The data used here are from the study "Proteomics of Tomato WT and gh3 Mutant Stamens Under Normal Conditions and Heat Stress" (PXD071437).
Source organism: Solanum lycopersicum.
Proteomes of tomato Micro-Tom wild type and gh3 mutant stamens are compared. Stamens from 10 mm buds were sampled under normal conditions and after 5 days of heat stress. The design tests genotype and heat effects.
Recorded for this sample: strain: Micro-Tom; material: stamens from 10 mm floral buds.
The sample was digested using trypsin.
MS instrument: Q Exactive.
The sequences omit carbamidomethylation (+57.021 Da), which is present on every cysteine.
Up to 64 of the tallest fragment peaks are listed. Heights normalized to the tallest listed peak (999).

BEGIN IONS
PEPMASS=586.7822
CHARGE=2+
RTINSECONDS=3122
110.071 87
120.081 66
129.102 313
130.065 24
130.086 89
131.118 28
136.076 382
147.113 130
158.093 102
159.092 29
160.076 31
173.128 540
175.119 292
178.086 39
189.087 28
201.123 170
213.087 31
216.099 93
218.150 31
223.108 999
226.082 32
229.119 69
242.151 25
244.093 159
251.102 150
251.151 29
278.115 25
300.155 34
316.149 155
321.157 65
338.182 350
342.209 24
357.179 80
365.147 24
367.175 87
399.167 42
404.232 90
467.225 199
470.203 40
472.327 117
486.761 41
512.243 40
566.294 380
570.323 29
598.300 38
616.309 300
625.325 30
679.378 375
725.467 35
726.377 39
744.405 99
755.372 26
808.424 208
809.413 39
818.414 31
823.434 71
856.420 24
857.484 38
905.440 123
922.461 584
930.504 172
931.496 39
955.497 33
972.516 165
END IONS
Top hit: SYNELVEYR [very high]
Modified residues: none
Chemical formula: C52H77N13O18
Backbone bonds with an ion: 7 of 8
Species: Solanum lycopersicum
Observed mass: 1171.550 Da
Peak labels:
175.119  y1
338.182  y2
467.225  y3
566.294  y4
679.378  y5
808.424  y6
922.461  y7
251.102  b2
365.147  b3
158.093  y1-NH3
321.157  y2-NH3
905.440  y7-NH3
223.108  a2
216.099  int. NE-CO
226.082  int. NE-H2O
229.119  int. VE
244.093  int. NE
278.115  int. YN
357.179  int. NEL
136.076  imm Y
Probably mixed in: TVDLKPDWAK/2 at m/z 586.82, with y1 147.113, b2 201.123, y2 218.150, b3 316.149, y3 404.232, y5 616.309, y6 744.405, y7 857.484, y8 972.516